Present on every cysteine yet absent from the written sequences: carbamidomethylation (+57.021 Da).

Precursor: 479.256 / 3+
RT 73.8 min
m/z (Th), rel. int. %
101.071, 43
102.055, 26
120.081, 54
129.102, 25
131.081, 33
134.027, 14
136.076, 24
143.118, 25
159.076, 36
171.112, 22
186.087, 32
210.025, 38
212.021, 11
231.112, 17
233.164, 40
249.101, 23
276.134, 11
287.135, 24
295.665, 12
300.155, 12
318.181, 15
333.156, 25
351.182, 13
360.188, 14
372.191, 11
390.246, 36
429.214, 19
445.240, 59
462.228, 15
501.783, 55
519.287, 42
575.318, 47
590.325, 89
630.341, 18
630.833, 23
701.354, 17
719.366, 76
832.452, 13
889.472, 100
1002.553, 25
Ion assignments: y(8) 889.472; y(5) 590.325; y(6) 719.366; y(8)^2 445.240; y(9)^2 501.783; imm(F) 120.081; y(10)^2 575.318; imm(Q) 101.071; y(4) 519.287; b(2) 159.076; y(3) 390.246; a(2) 131.081; internal GQ 186.087; imm(E) 102.055; y(9) 1002.553; y(1)-H2O 129.102; internal GQF 333.156; internal LG-CO 143.118; b(3) 287.135; y(11)-NH3^2 630.833; internal LG 171.112; y(11)-H2O^2 630.341; y(6)-H2O 701.354; internal FLG 318.181; y(6)^2 360.188; y(7) 832.452; y(6)-H2O^2 351.182; y(5)^2 295.665; internal GLE 300.155; internal QF 276.134
Top hit: TGQFLGLEAESRK
Chance of being right: 0.99
Modifications: none; Molecular formula: C62H102N18O21; Share of listed intensity explained: 83%; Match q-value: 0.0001

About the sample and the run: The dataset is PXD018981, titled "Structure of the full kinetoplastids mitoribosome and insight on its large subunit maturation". Species in the dataset: Leishmania tarentolae and Trypanosoma cruzi cruzi. Protease: trypsin. For these measurements the instrument was Q Exactive.